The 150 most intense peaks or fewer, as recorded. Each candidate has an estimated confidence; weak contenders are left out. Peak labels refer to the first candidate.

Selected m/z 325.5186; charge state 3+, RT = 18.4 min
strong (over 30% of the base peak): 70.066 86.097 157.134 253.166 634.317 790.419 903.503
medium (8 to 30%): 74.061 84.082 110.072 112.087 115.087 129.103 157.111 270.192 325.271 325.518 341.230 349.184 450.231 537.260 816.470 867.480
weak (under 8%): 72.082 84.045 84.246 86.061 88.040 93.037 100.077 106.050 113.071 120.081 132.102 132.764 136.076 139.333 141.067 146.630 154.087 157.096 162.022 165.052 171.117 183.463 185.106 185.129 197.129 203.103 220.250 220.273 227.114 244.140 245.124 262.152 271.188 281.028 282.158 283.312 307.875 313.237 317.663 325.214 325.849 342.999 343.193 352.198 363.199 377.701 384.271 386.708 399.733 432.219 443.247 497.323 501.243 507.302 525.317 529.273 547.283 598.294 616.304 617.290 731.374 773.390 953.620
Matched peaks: 106.050 = y1 +S, 262.152 = y2 +R, 349.184 = y3 +S, 450.231 = y4 +T, 537.260 = y5 +S, 634.317 = y6 +P, 317.663 = y6^2+, 790.419 = y7 +R, 903.503 = y8 +L, 185.129 = b2 +AL, 341.230 = b3 +R, 171.117 = b3^2+, 525.317 = b5 +PS, 88.040 = y1-H2O, 244.140 = y2-H2O, 245.124 = y2-NH3, 432.219 = y4-H2O, 616.304 = y6-H2O, 617.290 = y6-NH3, 773.390 = y7-NH3, 386.708 = y7-H2O^2+, 443.247 = y8-H2O^2+, 507.302 = b5-H2O, 157.134 = a2, 313.237 = a3, 497.323 = a5, 325.518 = prec^3+, 270.192 = internal-LR, 529.273 = internal-PSTSR, 70.066 = immonium P, 74.061 = immonium T, 86.097 = immonium L/I, 112.087 = immonium R-NH3
Plausible peptides:
1. ALRPSTSRS (firm)
Mods: none
Chemical formula: C39H71N15O14
Calculated monoisotopic mass: 973.5305 Da
Mass error: +3.6 ppm
Share of listed intensity explained: 71%
Bond coverage: 8 of 8
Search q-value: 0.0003
Taxon: Homo sapiens
Precursor neutral mass: 973.534 Da

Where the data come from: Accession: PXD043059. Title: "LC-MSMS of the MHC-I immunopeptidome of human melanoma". Sample origin: Homo sapiens. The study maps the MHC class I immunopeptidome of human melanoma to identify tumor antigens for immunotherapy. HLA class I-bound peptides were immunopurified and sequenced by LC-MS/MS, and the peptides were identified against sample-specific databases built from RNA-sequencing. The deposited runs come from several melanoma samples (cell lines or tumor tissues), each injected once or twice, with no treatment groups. Undigested sample; no protease applied. What were the spectra measured on? orbitrap.